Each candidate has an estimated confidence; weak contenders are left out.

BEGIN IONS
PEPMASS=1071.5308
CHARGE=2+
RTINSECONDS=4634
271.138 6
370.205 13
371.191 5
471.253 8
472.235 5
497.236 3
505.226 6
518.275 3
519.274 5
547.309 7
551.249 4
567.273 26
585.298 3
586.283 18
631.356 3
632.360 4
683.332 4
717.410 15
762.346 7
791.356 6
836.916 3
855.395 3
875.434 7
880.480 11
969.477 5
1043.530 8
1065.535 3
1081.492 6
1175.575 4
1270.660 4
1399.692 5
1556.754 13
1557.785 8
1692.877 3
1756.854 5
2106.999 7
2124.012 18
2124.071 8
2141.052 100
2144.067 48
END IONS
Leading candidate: GNVVTNPGDLMYYGIDATIK with an M+1 precursor
Match confidence: 55%
Alternative assignments: GNVVTN(+0.98)PGDLMYYGIDATIK (confidence 35%)
Either deamidation, or the instrument picked a heavier isotope.
Protein's organism: Flavobacterium johnsoniae
Precursor neutral mass: 2141.047 Da (M+1 peak)
Peak labels (first sequence):
m/z 547.309: y5
m/z 717.410: y7
m/z 880.480: y8
m/z 1043.530: y9
m/z 1556.754: y14
m/z 271.138: b3
m/z 370.205: b4
m/z 471.253: b5
m/z 585.298: b6
m/z 1081.492: b11-NH3
m/z 2141.052: precursor
m/z 497.236: int. YYGI

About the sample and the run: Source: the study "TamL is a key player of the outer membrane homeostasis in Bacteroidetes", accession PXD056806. In terms of species, the sample is from Flavobacterium johnsoniae. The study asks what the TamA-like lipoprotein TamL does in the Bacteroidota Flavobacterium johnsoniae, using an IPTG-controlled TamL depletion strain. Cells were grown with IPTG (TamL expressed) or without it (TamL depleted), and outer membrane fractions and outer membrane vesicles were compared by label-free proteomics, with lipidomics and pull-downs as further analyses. Conditions of this sample: medium: CYE medium. The protease here was trypsin. Spectra from timsTOF Pro.